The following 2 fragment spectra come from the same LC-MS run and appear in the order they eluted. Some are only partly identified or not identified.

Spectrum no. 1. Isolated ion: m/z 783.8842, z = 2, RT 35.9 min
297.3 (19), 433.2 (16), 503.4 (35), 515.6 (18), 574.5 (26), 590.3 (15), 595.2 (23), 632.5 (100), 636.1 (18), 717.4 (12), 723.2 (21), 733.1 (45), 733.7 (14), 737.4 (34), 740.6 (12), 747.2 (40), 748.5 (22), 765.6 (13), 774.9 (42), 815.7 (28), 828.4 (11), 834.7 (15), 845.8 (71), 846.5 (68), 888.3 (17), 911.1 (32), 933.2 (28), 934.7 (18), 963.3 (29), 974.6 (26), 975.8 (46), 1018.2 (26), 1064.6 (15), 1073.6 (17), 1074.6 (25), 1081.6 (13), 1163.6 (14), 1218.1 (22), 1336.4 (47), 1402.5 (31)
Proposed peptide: TEFDVELTEVGAEK
Reliability: secure, 99%
Modifications: none; Formula: C68H107N15O27; Bonds covered: 9 of 13; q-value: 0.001; Taxon: Anaerotignum neopropionicum
Assigned peaks: 503.4 = y5 | 632.5 = y6 +E | 733.1 = y7 +T | 846.5 = y8 +L | 975.8 = y9 +E | 1074.6 = y10 +V | 595.2 = y11(2+) +D | 1336.4 = y12 +F | 1064.6 = b9 | 1163.6 = b10 +V | 828.4 = y8-H2O | 1402.5 = b13-H2O | 774.9 = precursor-H2O(2+)

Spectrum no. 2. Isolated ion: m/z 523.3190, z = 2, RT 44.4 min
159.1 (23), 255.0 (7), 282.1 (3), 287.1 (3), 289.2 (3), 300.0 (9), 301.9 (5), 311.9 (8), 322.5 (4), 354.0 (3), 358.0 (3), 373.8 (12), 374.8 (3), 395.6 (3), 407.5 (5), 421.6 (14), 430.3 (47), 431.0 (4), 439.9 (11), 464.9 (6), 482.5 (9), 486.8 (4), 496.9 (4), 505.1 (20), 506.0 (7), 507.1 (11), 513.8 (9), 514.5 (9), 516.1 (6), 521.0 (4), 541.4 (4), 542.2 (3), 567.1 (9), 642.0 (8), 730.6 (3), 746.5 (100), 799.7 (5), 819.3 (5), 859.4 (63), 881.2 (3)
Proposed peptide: SVLPEIFLK
Reliability: uncertain, 40%
Also possible: another sequence or form - uncertain, 60%
Assigned peaks: 746.5 = y6 | 373.8 = y6(2+) | 859.4 = y7 +L | 430.3 = y7(2+) | 300.0 = b3 +SVL | 282.1 = b3-H2O | 159.1 = a2 | 514.5 = precursor-H2O(2+)

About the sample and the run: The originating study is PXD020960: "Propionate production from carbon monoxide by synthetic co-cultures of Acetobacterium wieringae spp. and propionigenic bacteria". Species in the dataset: Acetobacterium wieringae and Anaerotignum neopropionicum DSM 3847. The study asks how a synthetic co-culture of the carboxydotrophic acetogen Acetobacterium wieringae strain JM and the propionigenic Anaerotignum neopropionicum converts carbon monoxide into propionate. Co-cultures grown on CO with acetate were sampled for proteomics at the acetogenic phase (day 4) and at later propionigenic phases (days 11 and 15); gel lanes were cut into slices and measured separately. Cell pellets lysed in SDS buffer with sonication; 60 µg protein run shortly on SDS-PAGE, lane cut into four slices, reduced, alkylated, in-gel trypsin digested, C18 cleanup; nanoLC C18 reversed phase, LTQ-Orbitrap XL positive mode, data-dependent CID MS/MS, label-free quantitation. Conditions of this sample: strain: Acetobacterium wieringae strain JM + Anaerotignum neopropionicum DSM 3847; material: cell pellet; treatment: carbon monoxide with 20 mM acetate; medium: basal medium with 1 mM formate, 0.1 g/L yeast extract, 20 mM acetate, CO/N2/CO2 (50:30:20) headspace; time: day 15; extract: SDS lysate, in-gel trypsin digest; fraction: gel slice 4. The enzyme used for digestion was trypsin. Fragmented by CID. Fragment masses are of low resolution, good to about 0.5 m/z.